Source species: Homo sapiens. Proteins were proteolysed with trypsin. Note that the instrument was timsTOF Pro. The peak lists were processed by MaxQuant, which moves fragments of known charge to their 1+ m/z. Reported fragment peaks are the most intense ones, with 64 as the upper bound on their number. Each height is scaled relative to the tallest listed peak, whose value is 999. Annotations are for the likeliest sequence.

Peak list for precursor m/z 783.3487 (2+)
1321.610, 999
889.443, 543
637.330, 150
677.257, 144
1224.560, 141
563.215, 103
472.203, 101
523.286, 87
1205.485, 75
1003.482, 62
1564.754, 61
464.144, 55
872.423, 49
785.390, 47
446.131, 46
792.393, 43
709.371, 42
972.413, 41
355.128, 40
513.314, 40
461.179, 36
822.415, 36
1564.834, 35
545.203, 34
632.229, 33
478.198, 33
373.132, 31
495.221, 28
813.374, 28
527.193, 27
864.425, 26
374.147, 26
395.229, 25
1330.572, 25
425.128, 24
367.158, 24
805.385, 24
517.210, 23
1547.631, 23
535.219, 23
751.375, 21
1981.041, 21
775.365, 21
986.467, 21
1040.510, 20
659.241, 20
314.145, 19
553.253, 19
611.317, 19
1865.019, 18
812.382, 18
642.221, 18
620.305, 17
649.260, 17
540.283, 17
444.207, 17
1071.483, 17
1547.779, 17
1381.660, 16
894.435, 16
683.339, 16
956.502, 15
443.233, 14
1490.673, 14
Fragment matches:
367.158 y3
495.221 y4
792.393 y7
889.443 y8
1003.482 y9
464.144 b4
563.215 b5
677.257 b6
972.413 b9
1071.483 b10
478.198 y4-NH3
775.365 y7-NH3
872.423 y8-NH3
986.467 y9-NH3
446.131 b4-H2O
545.203 b5-H2O
659.241 b6-H2O
535.219 a5
649.260 a6
314.145 QNA internal
374.147 C[Carbamidomethyl]VN internal
395.229 PPTV internal
461.179 SC[Carbamidomethyl]VN internal
523.286 PPTVQ internal
611.317 PTVQNA internal
637.330 PPTVQN internal
Candidate: DTSC[Carbamidomethyl]VNPPTVQNAY
Confidence in the match: 0.99
Modified residues: carbamidomethylation on C4; Chemical formula: C65H100N18O25S; Backbone bonds with an ion: 7 of 13; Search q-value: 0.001; Species: Homo sapiens; Measured neutral mass: 1564.683 Da